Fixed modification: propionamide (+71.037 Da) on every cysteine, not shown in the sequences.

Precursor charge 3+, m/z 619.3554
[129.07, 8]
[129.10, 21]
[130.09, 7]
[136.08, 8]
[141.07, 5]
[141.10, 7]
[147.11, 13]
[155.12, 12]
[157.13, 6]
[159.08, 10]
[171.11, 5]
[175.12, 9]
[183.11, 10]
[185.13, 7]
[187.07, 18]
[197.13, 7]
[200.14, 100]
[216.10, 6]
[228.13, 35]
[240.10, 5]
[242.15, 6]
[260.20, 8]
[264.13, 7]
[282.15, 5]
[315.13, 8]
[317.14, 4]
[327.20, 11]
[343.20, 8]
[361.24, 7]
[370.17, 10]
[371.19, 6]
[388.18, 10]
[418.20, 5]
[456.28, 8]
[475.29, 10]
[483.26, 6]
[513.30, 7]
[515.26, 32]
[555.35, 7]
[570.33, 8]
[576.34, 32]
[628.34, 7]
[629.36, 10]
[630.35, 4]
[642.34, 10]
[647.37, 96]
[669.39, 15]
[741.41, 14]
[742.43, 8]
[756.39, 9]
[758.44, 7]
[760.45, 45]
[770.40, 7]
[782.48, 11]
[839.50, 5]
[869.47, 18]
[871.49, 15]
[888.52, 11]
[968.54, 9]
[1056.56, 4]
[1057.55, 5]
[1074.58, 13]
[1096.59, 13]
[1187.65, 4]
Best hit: NIVKDVLGEQIATNTLK [99%]
Mods: none | Chemical formula: C81H142N22O27 | Mass error: +1.6 ppm | Share of listed intensity explained: 73% | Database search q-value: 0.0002
Fragment ions:
[129.07, 8] <unknown>
[129.10, 21] <y1-H2O>
[130.09, 7] <y1-NH3>
[136.08, 8] <unknown>
[141.07, 5] <unknown>
[141.10, 7] <unknown>
[147.11, 13] <y1>
[155.12, 12] <unknown>
[157.13, 6] <IA-CO internal>
[159.08, 10] <GE-CO internal>
[171.11, 5] <LG internal>
[175.12, 9] <unknown>
[183.11, 10] <unknown>
[185.13, 7] <IA internal>
[187.07, 18] <GE internal>
[197.13, 7] <unknown>
[200.14, 100] <a2>
[216.10, 6] <TN internal>
[228.13, 35] <b2>
[240.10, 5] <unknown>
[242.15, 6] <QI internal>
[260.20, 8] <y2>
[264.13, 7] <unknown>
[282.15, 5] <unknown>
[315.13, 8] <GEQ internal>
[317.14, 4] <TNT internal>
[327.20, 11] <b3>
[343.20, 8] <VKD internal>
[361.24, 7] <y3>
[370.17, 10] <unknown>
[371.19, 6] <EQI internal>
[388.18, 10] <ATNT internal>
[418.20, 5] <unknown>
[456.28, 8] <IVKD internal>
[475.29, 10] <y4>
[483.26, 6] <unknown>
[513.30, 7] <unknown>
[515.26, 32] <unknown>
[555.35, 7] <unknown>
[570.33, 8] <b5>
[576.34, 32] <y5>
[628.34, 7] <unknown>
[629.36, 10] <y6-H2O>
[630.35, 4] <y6-NH3>
[642.34, 10] <unknown>
[647.37, 96] <y6>
[669.39, 15] <b6>
[741.41, 14] <unknown>
[742.43, 8] <unknown>
[756.39, 9] <unknown>
[758.44, 7] <unknown>
[760.45, 45] <y7>
[770.40, 7] <unknown>
[782.48, 11] <b7>
[839.50, 5] <b8>
[869.47, 18] <unknown>
[871.49, 15] <y8-NH3>
[888.52, 11] <y8>
[968.54, 9] <b9>
[1056.56, 4] <y10-H2O>
[1057.55, 5] <y10-NH3>
[1074.58, 13] <y10>
[1096.59, 13] <b10>
[1187.65, 4] <y11>

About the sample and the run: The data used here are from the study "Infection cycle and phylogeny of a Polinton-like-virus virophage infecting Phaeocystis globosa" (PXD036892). Experimental condition: method: Q Exactive HF. Proteins were digested with trypsin. Fragmentation was done with HCD.